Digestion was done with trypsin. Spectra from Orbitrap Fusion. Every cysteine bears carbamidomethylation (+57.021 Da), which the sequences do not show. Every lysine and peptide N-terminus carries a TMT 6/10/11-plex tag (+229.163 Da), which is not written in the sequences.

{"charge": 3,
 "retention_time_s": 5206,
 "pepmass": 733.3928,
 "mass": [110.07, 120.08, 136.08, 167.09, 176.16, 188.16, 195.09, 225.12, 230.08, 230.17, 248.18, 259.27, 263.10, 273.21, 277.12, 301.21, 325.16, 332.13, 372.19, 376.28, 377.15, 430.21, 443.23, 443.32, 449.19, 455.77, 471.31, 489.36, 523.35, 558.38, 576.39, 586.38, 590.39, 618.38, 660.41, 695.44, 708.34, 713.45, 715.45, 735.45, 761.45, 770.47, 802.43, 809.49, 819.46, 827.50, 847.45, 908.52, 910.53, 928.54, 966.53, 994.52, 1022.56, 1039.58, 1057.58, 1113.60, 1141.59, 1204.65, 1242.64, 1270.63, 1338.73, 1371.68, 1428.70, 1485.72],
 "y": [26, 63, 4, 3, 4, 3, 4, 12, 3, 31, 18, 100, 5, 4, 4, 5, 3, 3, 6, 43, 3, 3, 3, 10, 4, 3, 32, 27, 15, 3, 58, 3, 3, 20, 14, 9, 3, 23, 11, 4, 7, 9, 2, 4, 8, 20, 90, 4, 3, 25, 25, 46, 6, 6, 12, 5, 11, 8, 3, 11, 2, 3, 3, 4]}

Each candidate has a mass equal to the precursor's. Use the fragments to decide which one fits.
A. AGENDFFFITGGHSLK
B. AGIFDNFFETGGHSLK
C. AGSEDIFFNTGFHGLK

Choice B, AGIFDNFFETGGHSLK. b and y ions matched: 12 for A, 19 for B and 3 for C.

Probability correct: 0.99
Peak labels: b(6) = 847.45; imm(F) = 120.08; y(3) = 576.39; b(7) = 994.52; y(1) = 376.28; b(3) = 471.31; cleaved tag = 230.17; y(2) = 489.36; imm(H) = 110.07; y(7) = 928.54; a(7) = 966.53; y(4) = 713.45; y(6) = 827.50; b(4) = 618.38; y(8) = 1057.58; b(8) = 1141.59; b(9) = 1270.63; a(3) = 443.32; y(4)-H2O = 695.44; y(5) = 770.47; a(6) = 819.46; y(9) = 1204.65; y(8)-H2O = 1039.58; a(8) = 1113.60; b(1) = 301.21; int. FD = 263.10; b(12) = 1485.72; int. GH = 195.09; y(6)-H2O = 809.49; int. FE = 277.12; a(1) = 273.21; int. DN = 230.08; b(11) = 1428.70; y(3)-H2O = 558.38; int. GH-CO = 167.09; int. FDN = 377.15; a(9) = 1242.64; a(4) = 590.39; y(7)-H2O = 910.53; y(7)-H2O^2+ = 455.77; b(10) = 1371.68